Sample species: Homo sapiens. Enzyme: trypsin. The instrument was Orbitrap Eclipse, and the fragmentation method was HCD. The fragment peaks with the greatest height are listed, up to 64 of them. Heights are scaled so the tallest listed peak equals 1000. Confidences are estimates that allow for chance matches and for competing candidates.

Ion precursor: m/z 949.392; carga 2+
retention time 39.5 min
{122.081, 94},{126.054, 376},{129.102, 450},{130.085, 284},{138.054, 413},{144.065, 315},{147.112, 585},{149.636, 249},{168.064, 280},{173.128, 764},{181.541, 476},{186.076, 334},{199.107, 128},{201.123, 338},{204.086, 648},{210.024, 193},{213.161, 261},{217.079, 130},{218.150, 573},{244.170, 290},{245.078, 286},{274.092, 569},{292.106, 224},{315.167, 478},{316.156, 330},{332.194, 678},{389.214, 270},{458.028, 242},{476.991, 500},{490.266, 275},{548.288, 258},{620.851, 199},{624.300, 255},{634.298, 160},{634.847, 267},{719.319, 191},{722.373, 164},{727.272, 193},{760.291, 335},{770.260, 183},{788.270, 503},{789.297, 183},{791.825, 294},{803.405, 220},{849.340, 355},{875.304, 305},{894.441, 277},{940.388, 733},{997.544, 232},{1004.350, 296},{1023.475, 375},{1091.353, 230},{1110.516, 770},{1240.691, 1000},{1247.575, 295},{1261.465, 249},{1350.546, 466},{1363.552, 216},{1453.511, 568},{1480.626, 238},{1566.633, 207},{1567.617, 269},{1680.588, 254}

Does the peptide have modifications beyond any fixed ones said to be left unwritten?
No, none to report.

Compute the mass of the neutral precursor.
Mass (neutral) 1896.769 Da, computed as (m/z − 1.00728) × 2.

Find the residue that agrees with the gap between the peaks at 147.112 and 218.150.
A gap of 71.038 fits alanine (A), residue mass 71.037.

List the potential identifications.
SLDECCHSESSTACLNAK 0.99

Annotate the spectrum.
129.102 y1-H2O | 130.085 y1-NH3 | 147.112 y1 | 173.128 a2 | 201.123 b2 | 218.150 y2 | 245.078 int(DE) | 315.167 y3-NH3 | 316.156 b3 | 332.194 y3 | 548.288 y5 | 624.300 y12^2 | 770.260 b7-H2O | 788.270 b7 | 791.825 y15^2 | 849.340 y16^2 | 875.304 b8 | 894.441 y9 | 940.388 prec-H2O^2 | 1004.350 b9 | 1023.475 y10 | 1110.516 y11 | 1247.575 y12 | 1261.465 b12-H2O | 1453.511 b14

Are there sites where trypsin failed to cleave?
None were missed.